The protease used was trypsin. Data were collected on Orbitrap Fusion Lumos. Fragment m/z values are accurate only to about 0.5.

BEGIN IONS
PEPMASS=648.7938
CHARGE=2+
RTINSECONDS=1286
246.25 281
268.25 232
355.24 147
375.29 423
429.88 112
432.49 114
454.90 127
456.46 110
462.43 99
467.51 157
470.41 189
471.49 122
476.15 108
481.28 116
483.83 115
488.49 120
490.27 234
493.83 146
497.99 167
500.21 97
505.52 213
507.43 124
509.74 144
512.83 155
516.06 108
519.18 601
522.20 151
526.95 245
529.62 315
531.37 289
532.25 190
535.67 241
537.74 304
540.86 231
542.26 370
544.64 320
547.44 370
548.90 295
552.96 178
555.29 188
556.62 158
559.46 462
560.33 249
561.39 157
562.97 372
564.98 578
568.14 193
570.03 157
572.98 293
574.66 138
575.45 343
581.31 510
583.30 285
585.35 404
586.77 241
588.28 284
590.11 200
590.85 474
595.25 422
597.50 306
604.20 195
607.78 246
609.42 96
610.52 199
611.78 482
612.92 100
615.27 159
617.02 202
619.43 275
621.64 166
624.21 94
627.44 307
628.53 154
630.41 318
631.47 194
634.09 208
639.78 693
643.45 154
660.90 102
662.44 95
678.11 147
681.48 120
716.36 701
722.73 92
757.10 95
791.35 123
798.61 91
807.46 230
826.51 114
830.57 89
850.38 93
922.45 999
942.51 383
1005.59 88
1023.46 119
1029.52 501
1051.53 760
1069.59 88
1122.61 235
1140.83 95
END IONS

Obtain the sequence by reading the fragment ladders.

The precursor is at m/z 648.7938, its charge is 2+, and its neutral mass is 1295.573 Da.

y-ion series, C-terminus onward, starting at 19.018 (water plus a proton):
y2 246.25: +227.23 = possibly A + R, or K/Q + V, or L/I + N (order not shown)
y3 375.29: +129.04 = E
y4 490.27: +114.98 = D
y5 619.43: +129.16 = E
y6 716.36: +96.93 = P
y8 942.51: +226.15 = possibly E + P, or L/I + L/I (order not shown)
y9 1029.52: +87.01 = S
Delta mass, final y ion to intact peptide (MH+): 267.06 = a gap of unknown composition

b-ion series, N-terminus onward, starting at 1.007 (a proton):
b 268.25: +267.24 = a gap of unknown composition
b 355.24: +86.99 = S
b 581.31: +226.07 = possibly E + P, or L/I + L/I (order not shown)
b 807.46: +226.15 = possibly E + P, or L/I + L/I (order not shown)
b 922.45: +114.99 = D
b 1051.53: +129.08 = E
b 1122.61: +71.08 = A
From the last b ion to the whole peptide (MH+, less water): 155.96 = R

Partial sequence: <267.24>S<226.07>PEDEAR.

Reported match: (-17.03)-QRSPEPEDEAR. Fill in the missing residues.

The gap of 267.24 is (-17.03)-QR, calculated 267.133.
The gap of 226.07 is PE, calculated 226.095.
The whole peptide comes to 1295.574 Da, against 1295.573 measured.

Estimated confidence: 99%
Ions assigned: b8 at 922.45; b9 at 1051.53; y6 at 716.36; prec-H2O++ at 639.78; b5 at 581.31; y9 at 1029.52; y3 at 375.29; y8 at 942.51; y2 at 246.25; y5 at 619.43; b10 at 1122.61; y4 at 490.27; b2 at 268.25; b7 at 807.46; b3 at 355.24